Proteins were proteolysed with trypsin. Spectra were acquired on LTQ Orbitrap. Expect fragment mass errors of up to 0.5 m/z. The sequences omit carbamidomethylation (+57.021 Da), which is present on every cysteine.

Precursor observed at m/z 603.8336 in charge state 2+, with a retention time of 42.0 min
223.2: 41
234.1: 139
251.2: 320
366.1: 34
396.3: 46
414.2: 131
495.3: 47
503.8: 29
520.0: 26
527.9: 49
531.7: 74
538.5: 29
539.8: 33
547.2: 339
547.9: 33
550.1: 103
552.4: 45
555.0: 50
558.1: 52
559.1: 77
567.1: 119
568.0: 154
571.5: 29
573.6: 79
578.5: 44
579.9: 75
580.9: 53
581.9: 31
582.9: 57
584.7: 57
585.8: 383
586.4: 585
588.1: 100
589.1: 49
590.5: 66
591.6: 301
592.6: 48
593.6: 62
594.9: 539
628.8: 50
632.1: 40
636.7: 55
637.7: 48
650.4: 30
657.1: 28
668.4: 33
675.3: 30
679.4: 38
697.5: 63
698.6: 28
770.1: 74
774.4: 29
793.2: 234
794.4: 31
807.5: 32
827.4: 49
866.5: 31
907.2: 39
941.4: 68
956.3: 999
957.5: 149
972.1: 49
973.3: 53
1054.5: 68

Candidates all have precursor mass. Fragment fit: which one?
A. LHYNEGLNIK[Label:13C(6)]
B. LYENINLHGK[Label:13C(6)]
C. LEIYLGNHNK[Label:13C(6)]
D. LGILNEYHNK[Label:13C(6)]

A, peptide LHYNEGLNIK[Label:13C(6)]. A count of matched b and y ions gives 12 for A, 4 for B, 4 for C and 4 for D.

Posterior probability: 99%
Ions assigned: 956.3 -> y8, 594.9 -> parent-H2O^2, 547.2 -> y9^2, 251.2 -> b2, 793.2 -> y7, 957.5 -> y8 13C, 234.1 -> b2-NH3, 414.2 -> b3, 550.1 -> y5, 941.4 -> b8, 1054.5 -> b9, 827.4 -> b7, 396.3 -> b3-H2O, 223.2 -> a2, 679.4 -> y6, 794.4 -> y7 13C, 657.1 -> b5